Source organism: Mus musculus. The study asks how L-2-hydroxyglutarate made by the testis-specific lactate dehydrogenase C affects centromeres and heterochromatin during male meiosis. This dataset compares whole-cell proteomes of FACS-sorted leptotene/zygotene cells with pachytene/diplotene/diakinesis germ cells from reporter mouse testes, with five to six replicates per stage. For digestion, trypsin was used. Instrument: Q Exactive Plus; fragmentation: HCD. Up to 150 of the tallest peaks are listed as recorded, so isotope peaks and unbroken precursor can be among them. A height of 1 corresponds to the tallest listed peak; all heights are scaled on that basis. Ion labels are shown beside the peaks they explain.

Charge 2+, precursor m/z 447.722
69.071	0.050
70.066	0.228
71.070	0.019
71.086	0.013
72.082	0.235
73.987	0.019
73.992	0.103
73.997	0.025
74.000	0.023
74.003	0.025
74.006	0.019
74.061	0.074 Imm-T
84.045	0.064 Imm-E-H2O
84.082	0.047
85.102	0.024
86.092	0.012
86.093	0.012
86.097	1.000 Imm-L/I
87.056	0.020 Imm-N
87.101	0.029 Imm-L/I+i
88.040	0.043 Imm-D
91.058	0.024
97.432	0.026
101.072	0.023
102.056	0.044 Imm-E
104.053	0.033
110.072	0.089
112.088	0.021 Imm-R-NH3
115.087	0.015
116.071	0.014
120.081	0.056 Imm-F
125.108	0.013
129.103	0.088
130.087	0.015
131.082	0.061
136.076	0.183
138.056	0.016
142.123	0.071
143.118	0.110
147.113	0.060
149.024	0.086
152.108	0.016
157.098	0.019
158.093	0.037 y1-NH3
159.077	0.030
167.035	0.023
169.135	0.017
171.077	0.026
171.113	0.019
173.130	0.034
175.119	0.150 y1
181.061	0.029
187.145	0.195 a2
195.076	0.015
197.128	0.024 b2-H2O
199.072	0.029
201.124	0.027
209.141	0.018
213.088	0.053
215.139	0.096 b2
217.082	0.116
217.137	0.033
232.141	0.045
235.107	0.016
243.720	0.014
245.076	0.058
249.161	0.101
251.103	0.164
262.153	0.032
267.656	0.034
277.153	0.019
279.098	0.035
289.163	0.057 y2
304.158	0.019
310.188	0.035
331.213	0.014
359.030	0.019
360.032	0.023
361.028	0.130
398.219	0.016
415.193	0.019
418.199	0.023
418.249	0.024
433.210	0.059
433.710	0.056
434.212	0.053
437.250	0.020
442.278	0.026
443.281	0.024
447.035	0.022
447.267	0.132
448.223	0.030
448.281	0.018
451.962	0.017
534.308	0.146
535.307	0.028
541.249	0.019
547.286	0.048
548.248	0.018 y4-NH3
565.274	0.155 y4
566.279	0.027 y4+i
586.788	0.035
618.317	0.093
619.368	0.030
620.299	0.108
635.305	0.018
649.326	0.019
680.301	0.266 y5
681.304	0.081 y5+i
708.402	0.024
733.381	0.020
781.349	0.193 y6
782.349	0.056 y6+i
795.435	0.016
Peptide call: ITDFENR - firm, 99%
Modified residues: none
Molecular formula: C38H59N11O14
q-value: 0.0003
Order not fixed by the main ion series: F4-E5